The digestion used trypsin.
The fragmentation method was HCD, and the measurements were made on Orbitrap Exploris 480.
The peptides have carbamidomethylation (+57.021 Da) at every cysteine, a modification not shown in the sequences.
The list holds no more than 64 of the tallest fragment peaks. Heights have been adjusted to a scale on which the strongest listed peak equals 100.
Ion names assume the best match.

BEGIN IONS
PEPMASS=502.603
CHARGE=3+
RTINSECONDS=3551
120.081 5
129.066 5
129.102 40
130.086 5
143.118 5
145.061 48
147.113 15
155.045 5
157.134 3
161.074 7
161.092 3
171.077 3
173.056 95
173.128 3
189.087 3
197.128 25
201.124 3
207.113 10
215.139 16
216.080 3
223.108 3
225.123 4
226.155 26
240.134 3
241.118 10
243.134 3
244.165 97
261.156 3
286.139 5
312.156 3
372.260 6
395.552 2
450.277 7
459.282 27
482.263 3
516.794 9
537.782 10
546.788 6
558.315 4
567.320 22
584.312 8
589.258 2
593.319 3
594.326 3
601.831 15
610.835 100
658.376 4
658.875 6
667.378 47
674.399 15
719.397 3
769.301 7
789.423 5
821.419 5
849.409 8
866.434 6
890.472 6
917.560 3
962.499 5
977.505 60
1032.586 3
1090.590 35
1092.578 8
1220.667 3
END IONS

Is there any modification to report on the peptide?
Yes, it has carbamylation on the N-terminus.

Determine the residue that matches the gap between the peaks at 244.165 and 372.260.
A gap of 128.095 fits lysine (K), residue mass 128.095.

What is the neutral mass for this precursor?
It is 1504.787 Da, since (m/z − 1.00728) × 3 gives that value.

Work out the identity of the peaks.
ion	m/z
y1	147.113
y2	244.165
y3	372.260
y7	917.560
y7^2+	459.282
y8	1032.586
y8^2+	516.794
y9^2+	567.320
y10	1220.667
y10^2+	610.835
y11^2+	667.378
b1	173.056
b2	286.139
y1-18	129.102
y1-17	130.086
y2-18	226.155
y7-18^2+	450.277
y9-18^2+	558.315
y10-18^2+	601.831
y11-18^2+	658.376
a1	145.061
int(ST-28)	161.092
int(ST-18)	171.077
int(IS-28)	173.128
int(ST)	189.087
int(IS)	201.124
immonium F	120.081
y11-18^2+ isotope	658.875

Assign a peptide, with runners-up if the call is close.
[Carbamyl]-EISTDERFLKPK [0.90]